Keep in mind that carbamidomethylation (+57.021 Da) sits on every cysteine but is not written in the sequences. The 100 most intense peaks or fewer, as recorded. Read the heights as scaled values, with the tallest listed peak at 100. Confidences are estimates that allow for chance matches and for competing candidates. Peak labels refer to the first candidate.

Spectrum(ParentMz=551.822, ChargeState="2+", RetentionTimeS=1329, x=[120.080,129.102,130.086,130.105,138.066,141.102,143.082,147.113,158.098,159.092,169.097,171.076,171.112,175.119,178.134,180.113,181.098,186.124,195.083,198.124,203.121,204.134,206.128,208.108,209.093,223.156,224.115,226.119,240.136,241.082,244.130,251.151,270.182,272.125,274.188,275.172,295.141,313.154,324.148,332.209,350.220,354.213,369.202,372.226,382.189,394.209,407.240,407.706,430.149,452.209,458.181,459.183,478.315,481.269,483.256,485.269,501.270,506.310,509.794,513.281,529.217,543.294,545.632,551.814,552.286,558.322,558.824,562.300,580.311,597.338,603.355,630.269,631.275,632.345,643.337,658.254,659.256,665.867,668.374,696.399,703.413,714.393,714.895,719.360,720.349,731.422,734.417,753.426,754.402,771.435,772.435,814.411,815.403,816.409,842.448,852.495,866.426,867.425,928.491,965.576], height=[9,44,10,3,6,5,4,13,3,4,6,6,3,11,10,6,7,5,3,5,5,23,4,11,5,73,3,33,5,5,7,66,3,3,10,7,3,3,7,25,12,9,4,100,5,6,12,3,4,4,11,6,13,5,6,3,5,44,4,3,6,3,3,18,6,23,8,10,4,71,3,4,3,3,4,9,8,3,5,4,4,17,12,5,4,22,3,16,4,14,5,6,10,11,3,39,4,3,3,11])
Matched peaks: 129.102 (y1-H2O); 130.086 (y1-NH3); 130.105 (y1-H2O iso1); 141.102 (PA-CO internal); 147.113 (y1); 169.097 (PA internal); 186.124 (y2-H2O); 198.124 (PQ-CO internal); 204.134 (y2); 223.156 (a2); 226.119 (PQ internal); 251.151 (b2); 270.182 (LVG internal); 275.172 (y3); 332.209 (b3-H2O); 350.220 (b3); 354.213 (y4-H2O); 372.226 (y4); 394.209 (PQPA internal); 407.240 (b4); 478.315 (a5); 483.256 (y5-NH3); 506.310 (b5); 580.311 (y6-NH3); 597.338 (y6); 603.355 (b6); 696.399 (y7); 714.393 (b7-NH3); 731.422 (b7); 753.426 (y8); 852.495 (y9); 965.576 (y10)
Ranked matches:
#1 HLVGVPQPAGK, very high
Modifications: none
Chemical formula: C50H83N15O13
Monoisotopic mass: 1101.6295 Da
Matched intensity: 64%
From protein: 24-hydroxycholesterol 7-alpha-hydroxylase (Cyp39a1, Q9JKJ9)
Residues: 451-461
Species: Mus musculus
Observed mass: 1101.629 Da
Order not fixed by the main ion series: none

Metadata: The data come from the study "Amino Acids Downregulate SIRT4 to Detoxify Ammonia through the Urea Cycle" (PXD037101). The material is from Mus musculus. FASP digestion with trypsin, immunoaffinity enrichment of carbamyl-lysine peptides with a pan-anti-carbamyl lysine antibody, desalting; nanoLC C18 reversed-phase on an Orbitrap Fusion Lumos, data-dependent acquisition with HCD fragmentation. Experimental condition: material: liver; extract: carbamyl-lysine peptide immunoenrichment. Digestion of the proteins employed trypsin. For these measurements the instrument was Orbitrap Fusion Lumos and fragmentation was done by HCD.